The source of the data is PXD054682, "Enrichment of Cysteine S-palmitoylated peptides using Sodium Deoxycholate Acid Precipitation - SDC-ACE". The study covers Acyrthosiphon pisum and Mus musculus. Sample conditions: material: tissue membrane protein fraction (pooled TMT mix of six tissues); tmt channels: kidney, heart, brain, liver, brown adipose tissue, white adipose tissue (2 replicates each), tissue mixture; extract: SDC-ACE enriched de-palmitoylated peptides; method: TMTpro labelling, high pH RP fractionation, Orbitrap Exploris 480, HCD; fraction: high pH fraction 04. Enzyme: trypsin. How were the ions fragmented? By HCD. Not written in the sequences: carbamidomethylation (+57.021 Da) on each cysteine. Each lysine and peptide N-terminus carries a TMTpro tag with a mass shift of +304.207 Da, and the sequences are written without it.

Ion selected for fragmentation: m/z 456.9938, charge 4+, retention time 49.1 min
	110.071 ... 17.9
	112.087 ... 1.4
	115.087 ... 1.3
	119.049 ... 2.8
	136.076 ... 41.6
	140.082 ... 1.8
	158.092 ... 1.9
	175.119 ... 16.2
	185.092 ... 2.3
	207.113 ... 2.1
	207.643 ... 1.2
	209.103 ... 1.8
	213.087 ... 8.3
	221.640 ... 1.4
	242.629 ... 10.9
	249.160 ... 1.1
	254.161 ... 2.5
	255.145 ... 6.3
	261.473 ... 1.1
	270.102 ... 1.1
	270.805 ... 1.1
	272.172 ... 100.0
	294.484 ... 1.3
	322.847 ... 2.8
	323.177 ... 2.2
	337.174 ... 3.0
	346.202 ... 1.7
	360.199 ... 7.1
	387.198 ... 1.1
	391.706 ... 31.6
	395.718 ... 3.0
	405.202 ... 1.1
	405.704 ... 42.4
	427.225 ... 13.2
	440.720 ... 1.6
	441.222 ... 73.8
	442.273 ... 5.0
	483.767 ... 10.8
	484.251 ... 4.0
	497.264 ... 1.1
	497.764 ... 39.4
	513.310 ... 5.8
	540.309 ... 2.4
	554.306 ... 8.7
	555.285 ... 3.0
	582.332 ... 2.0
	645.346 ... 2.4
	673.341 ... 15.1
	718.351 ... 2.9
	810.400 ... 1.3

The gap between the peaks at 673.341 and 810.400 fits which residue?
The gap amounts to 137.059; the matching residue is histidine (H) at residue mass 137.059.

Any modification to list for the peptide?
Negative.

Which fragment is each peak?
mz,ion
175.12,y1 +R
272.17,y2 +P
387.20,y3 +D
484.25,y4 +P
242.63,y4++
555.29,y5 +A
718.35,y6 +Y
442.27,b1 +H
221.64,b1++
513.31,b2 +A
673.34,b3 +C
337.17,b3++
810.40,b4 +H
405.70,b4++
270.81,b4+++
441.22,b5++ +A
294.48,b5+++
497.76,b6++ +L
554.31,b7++ +L
158.09,y1-NH3
254.16,y2-H2O
255.15,y2-NH3
645.35,a3
185.09,internal-PD-CO
209.10,internal-HA
213.09,internal-PD
110.07,immonium H
112.09,immonium R-NH3
136.08,immonium Y

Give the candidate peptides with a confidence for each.
* HACHALLYAPDPR [99%]